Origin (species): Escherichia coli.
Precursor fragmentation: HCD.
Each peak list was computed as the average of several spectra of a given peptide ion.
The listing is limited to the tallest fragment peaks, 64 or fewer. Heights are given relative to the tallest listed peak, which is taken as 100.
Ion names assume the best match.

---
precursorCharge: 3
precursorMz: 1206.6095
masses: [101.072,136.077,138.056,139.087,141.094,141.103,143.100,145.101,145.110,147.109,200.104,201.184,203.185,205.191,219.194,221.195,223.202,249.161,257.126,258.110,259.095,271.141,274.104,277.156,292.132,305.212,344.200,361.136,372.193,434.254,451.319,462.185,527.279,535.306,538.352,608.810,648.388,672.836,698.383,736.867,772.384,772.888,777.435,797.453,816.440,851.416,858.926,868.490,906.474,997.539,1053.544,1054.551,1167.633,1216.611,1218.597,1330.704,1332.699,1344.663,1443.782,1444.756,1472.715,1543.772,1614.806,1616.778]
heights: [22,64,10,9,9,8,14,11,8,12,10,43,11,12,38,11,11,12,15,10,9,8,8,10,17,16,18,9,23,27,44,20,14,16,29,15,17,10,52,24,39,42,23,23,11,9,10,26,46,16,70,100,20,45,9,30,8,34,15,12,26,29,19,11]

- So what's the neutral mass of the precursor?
  3616.807 Da, found by subtracting 1.00728 from the m/z and multiplying the difference by 3.

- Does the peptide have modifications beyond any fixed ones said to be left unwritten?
  Yes. Modification entry: an iTRAQ 8-plex tag on the N-terminus, carbamidomethylation on C25 and an iTRAQ 8-plex tag on K27.

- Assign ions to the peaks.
  451.319 y1 +K[iTRAQ8plex], 538.352 y2 +S, 698.383 y3 +C[Carbamidomethyl], 797.453 y4 +V, 868.490 y5 +A, 997.539 y6 +E, 1054.551 y7 +G, 1167.633 y8 +L, 1330.704 y9 +Y, 1443.782 y10 +I, 434.254 b1 +[iTRAQ8plex]-E, 535.306 b2 +T, 648.388 b3 +L, 777.435 b4 +E, 906.474 b5 +E, 1053.544 b6 +F, 1216.611 b7 +Y, 1344.663 b8 +Q, 1472.715 b9 +Q, 1543.772 b10 +A, 1614.806 b11 +A, 200.104 int(QA), 249.161 int(IY-CO), 257.126 int(QQ), 258.110 int(GEA), 259.095 int(EE), 271.141 int(QAA), 274.104 int(SAD), 277.156 int(IY), 292.132 int(YQ), 361.136 int(SSAD), 372.193 int(QAAT), 101.072 imm(Q), 136.077 imm(Y), 305.212 cleaved tag

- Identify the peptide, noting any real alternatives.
  [iTRAQ8plex]-ETLEEFYQQAATSSADVIYLGEAVC[Carbamidomethyl]SK[iTRAQ8plex] - 99%

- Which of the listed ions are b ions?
  b1, b2, b3, b4, b5, b6, b7, b8, b9, b10 and b11.

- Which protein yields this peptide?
  Ubiquinone biosynthesis protein UbiV (ubiV, P45475), residues 15 to 41.

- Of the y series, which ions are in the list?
  y1, y2, y3, y4, y5, y6, y7, y8, y9 and y10.

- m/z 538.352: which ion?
  m/z 538.352 represents y2, namely the last 2 residues (SK), charge 1+.